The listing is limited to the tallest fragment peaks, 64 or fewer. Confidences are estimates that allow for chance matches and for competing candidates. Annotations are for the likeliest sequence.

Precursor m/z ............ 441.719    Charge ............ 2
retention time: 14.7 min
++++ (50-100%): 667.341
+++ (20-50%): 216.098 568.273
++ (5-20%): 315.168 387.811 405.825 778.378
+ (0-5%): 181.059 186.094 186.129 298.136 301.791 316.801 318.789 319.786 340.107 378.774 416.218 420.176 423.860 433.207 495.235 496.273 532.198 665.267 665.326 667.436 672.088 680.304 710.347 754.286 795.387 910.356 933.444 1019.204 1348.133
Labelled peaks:
y4	568.27
y5	667.34
y6	795.39
b2	216.10
b3	315.17
b4	416.22
y6-NH3	778.38
b3-NH3	298.14
parent-NH3++	433.21
Shortlist:
1) SQVTYER: very high, 98%
Elemental formula: C37H59N11O14
Monoisotopic mass: 881.4243 Da
Share of listed intensity explained: 68%

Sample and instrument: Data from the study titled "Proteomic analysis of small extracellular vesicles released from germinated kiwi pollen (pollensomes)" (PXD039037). The material is from Actinidia chinensis. The digest was prepared with trypsin. Spectrometer: TripleTOF 6600.